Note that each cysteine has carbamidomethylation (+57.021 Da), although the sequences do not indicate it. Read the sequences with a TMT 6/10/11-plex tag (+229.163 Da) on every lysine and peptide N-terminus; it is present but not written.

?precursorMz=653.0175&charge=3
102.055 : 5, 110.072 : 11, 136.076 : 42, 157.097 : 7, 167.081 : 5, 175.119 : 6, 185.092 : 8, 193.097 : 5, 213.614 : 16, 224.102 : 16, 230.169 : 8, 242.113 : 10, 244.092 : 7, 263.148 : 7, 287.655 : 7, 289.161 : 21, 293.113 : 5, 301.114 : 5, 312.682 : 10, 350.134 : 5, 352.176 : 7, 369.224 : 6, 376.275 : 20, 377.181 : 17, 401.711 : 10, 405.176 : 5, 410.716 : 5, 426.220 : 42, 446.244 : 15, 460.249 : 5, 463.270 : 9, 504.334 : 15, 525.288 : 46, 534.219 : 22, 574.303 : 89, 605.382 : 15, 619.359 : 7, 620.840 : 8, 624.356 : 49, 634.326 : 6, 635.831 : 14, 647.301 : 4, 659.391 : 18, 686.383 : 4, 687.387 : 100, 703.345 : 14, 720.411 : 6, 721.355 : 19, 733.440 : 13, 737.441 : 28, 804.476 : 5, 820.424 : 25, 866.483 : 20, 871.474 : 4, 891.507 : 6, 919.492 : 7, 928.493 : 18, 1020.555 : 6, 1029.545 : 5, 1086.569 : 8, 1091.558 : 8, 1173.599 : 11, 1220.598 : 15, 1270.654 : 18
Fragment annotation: 175.119 = y1, 289.161 = y3, 426.220 = y4, 213.614 = y4²⁺, 525.288 = y5, 263.148 = y5²⁺, 624.356 = y6, 312.682 = y6²⁺, 737.441 = y7, 369.224 = y7²⁺, 866.483 = y8, 1029.545 = y9, 1086.569 = y10, 1173.599 = y11, 1270.654 = y12, 635.831 = y12²⁺, 446.244 = b2, 574.303 = b3, 687.387 = b4, 871.474 = b6, 928.493 = b7, 1091.558 = b8, 1220.598 = b9, 720.411 = y7-NH3, 659.391 = a4, 157.097 = PS-CO internal, 167.081 = PS-H2O internal, 185.092 = PS internal, 224.102 = PSG-H2O internal, 242.113 = PSG internal, 293.113 = YE internal, 350.134 = GYE internal, 405.176 = PSGY internal, 534.219 = PSGYE internal, 647.301 = PSGYEI internal, 102.055 = imm E, 110.072 = imm H, 136.076 = imm Y, 230.169 = tag ion
Candidates, best first: {"SEQIPSGYEIVVHGGR": "99%"}
PTMs: only the fixed ones
Monoisotopic mass: 1956.0268 Da
Precursor mass error: +2.0 ppm
Intensity explained: 75%
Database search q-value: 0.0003
Source protein: Imidazole glycerol phosphate synthase subunit HisF (hisF, A0ABX6NIH8)
Location: 137-152
Organism: Oceanidesulfovibrio marinus
Observed mass: 1956.031 Da
Order not fixed by the main ion series: S1-E2
Likely co-fragmented peptide: SSTESVVSSVNEGVESAGATQK (4+, m/z 653.59): 376.275 = y1, 504.334 = y2, 605.382 = y3, 634.326 = b4, 721.355 = b5, 733.440 = y5, 804.476 = y6, 820.424 = b6, 891.507 = y7, 919.492 = b7, 1020.555 = y8

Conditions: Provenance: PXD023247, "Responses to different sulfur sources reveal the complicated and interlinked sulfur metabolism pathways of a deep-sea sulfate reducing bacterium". The sample derives from Oceanidesulfovibrio marinus. Conditions of this sample: run type: fraction series; strain: CS1; material: cells. Proteolysis: trypsin. MS/MS on Q Exactive Plus, fragmentation by HCD.